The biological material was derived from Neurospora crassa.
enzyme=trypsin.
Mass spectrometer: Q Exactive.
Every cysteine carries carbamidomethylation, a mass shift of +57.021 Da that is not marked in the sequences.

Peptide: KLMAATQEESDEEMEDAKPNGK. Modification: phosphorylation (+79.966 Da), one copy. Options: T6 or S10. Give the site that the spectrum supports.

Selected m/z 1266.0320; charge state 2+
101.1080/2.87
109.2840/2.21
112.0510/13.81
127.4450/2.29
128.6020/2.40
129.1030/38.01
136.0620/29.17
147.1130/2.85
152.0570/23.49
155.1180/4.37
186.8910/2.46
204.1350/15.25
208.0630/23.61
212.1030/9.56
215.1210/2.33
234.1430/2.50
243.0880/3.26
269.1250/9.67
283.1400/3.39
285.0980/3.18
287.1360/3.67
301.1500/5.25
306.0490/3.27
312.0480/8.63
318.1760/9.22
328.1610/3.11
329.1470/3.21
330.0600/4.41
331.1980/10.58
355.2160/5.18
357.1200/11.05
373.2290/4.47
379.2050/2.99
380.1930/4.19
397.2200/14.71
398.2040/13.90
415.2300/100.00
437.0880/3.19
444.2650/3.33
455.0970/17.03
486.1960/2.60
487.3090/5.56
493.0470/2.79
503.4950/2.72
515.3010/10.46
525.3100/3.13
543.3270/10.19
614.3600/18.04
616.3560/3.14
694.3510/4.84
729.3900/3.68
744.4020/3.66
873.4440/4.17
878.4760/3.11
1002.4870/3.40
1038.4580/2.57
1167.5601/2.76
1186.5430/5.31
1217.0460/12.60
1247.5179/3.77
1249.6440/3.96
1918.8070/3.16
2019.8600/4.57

site: S10 | peptide: KLMAATQEES[+79.9663]DEEMEDAKPNGK. Localization to S10 is in line with b7 at 744.4020, b8 at 873.4440 and b9 at 1002.4870; localization to T6 is not.

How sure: very strong, 99%
Assigned peaks: 101.1080 a1 | 129.1030 y1-H2O | 147.1130 y1 | 204.1350 y2 | 212.1030 int PN | 269.1250 int PNG | 301.1500 y3-NH3 | 318.1760 y3 | 355.2160 b3-H2O | 373.2290 b3 | 397.2200 y4-H2O | 398.2040 y4-NH3 | 415.2300 y4 | 444.2650 b4 | 487.3090 a5 | 515.3010 b5 | 543.3270 y5 | 614.3600 y6 | 616.3560 b6 | 729.3900 y7 | 744.4020 b7 | 873.4440 b8 | 1002.4870 b9 | 1186.5430 b11-H3PO4 | 1217.0460 precursor-H3PO4²⁺ | 1918.8070 y17-H3PO4